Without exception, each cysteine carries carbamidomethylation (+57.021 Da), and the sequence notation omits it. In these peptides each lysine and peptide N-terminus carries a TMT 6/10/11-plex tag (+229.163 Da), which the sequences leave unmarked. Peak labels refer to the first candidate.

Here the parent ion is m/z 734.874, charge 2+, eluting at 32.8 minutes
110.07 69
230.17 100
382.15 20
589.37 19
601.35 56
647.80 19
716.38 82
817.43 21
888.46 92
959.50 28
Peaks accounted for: tag ion (230.17); b(5)+ (601.35); b(6)+ (716.38); b(7)+ (817.43); b(8)+ (888.46); b(9)+ (959.50)
Sequences that fit:
1. GTGGVDTAAVGSTF: 90%
Modified residues: only the fixed ones; Backbone bonds with an ion: 5 of 13; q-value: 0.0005; Protein match: Creatine kinase U-type, mitochondrial (ckmt1, Q7ZUN7); Protein positions: 355-368; Specificity: one end was not made by the enzyme

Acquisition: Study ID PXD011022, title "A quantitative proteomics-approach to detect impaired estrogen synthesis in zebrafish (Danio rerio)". Organism(s): Danio rerio. The sample: material: liver; time: 21 days exposure. Proteins were cut into peptides with trypsin. Instrument for these spectra: Q Exactive.